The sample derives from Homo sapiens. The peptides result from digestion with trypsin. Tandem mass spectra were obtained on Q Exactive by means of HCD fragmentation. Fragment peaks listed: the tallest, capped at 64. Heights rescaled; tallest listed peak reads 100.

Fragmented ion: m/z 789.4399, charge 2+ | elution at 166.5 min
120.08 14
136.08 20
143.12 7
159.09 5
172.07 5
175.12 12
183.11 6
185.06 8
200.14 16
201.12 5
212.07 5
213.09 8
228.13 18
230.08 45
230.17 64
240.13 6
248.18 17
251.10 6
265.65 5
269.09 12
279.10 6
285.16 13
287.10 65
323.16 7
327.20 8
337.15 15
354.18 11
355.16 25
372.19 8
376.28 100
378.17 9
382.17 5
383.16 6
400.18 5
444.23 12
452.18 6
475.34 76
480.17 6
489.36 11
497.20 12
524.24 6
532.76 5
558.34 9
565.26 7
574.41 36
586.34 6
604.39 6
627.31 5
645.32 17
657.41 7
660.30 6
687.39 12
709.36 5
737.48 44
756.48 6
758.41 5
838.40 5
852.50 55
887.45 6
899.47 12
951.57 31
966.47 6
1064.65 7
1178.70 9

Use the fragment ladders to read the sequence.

From precursor m/z 789.4399 and charge 2+, the neutral mass comes to 1576.865 Da.

Take water plus a proton (19.018) as the start and read the y series from the C-terminus:
y1 376.28: +357.26 = K(+229.16)
y2 475.34: +99.06 = V
y3 574.41: +99.07 = V
y4 737.48: +163.07 = Y
y5 852.50: +115.02 = D
y6 951.57: +99.07 = V
y7 1064.65: +113.08 = L/I
y8 1178.70: +114.05 = N
MH+ - last y ion: 399.17 = unidentified residues

Reading the b ions from the N-terminus, with a proton (1.007) as the start:
b2 230.08: +229.07 = tentatively D + N, order unknown
b3 287.10: +57.02 = G
b4 400.18: +113.08 = L/I
b6 627.31: +227.13 = tentatively A + R, or L/I + N, or Q + V, order unknown

Partial sequence: <gap 229.07>GLNLVDYVVK[+229.1629]. Each L may be isoleucine.

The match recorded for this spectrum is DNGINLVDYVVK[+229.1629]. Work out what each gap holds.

229.07 Da is DN, whose residues add up to 229.070.
Its calculated mass is 1576.866 Da, and the precursor gives 1576.865.

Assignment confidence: 99%
Ion assignments: immonium Y (136.08), int NG (172.07), int IN-CO (200.14), b2-H2O (212.07), int IN (228.13), b2 (230.08), cleaved tag (230.17), int DY-CO (251.10), b3-H2O (269.09), int DY (279.10), int NGI (285.16), b3 (287.10), int NLV (327.20), a4 (372.19), y1 (376.28), int VDY (378.17), b4-H2O (382.17), b4-NH3 (383.16), b4 (400.18), y2 (475.34), b5-NH3 (497.20), y3 (574.41), b6 (627.31), y4 (737.48), y5 (852.50), y6 (951.57), y7 (1064.65), y8 (1178.70)